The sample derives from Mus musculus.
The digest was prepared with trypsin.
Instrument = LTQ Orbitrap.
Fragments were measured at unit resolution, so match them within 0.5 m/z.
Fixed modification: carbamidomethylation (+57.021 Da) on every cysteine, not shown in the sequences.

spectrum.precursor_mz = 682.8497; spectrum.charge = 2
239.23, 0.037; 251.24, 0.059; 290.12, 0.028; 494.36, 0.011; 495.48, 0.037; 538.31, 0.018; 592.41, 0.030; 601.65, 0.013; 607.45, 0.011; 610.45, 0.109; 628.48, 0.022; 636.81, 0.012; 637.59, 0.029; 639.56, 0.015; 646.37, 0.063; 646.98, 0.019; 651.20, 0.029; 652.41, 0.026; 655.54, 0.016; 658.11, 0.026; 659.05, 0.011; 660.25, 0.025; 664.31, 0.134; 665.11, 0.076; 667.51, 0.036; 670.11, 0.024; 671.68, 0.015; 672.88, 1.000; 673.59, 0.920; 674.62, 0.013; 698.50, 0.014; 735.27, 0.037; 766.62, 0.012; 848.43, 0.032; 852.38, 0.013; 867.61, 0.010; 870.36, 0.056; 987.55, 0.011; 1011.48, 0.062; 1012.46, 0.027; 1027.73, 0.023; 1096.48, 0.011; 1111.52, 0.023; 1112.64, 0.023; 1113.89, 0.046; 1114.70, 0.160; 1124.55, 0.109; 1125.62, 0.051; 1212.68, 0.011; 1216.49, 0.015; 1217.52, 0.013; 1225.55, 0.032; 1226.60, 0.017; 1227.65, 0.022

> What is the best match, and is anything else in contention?
- HLSCTVGDLQTK[+6.0201] [almost certain]

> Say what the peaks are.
{"251.24": "b(2)", "495.48": "y(4)", "592.41": "y(5)-H2O", "610.45": "y(5)", "667.51": "y(6)", "673.59": "precursor-H2O++", "870.36": "b(8)", "1027.73": "y(9)", "1111.52": "b(10)", "1114.70": "y(10)", "1212.68": "b(11)", "1227.65": "y(11)"}

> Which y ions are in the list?
y4, y5, y6, y9, y10 and y11.

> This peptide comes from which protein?
RUN and FYVE domain-containing protein 1 (Rufy1, Q8BIJ7), residues 321 to 332.

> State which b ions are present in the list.
b2, b8, b10 and b11.

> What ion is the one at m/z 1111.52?
The ion at m/z 1111.52 is b(10), corresponding to the first 10 residues (HLSCTVGDLQ), charge 1+.